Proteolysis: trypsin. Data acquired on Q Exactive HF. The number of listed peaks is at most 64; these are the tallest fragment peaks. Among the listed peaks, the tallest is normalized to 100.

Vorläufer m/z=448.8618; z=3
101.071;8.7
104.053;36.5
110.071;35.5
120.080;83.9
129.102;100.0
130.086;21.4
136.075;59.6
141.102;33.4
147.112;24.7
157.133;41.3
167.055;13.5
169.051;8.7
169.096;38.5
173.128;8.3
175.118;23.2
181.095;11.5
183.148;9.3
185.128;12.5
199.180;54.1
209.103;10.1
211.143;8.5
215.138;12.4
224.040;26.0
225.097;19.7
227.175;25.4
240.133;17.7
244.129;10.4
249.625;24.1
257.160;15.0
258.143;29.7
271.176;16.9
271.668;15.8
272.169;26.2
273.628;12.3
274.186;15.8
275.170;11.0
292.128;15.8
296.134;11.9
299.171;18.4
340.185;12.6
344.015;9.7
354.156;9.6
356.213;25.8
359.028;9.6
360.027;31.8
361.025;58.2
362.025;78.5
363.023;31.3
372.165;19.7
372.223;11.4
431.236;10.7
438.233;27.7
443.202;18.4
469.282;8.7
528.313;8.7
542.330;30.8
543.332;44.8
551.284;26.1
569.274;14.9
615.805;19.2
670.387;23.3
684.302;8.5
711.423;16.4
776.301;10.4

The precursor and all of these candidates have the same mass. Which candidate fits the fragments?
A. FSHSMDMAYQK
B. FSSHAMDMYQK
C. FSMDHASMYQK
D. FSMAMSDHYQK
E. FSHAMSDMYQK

E - FSHAMSDMYQK.

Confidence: very strong
Peak assignments: 101.07 = Imm-Q; 104.05 = Imm-M; 110.07 = Imm-H; 120.08 = Imm-F; 129.10 = y1-H2O; 130.09 = y1-NH3; 136.08 = Imm-Y; 147.11 = y1; 257.16 = y2-H2O; 258.14 = y2-NH3; 275.17 = y2; 296.13 = internal-SHA; 354.16 = b3-H2O; 372.17 = b3; 438.23 = y3; 443.20 = b4; 569.27 = y4; 684.30 = y5; 776.30 = b7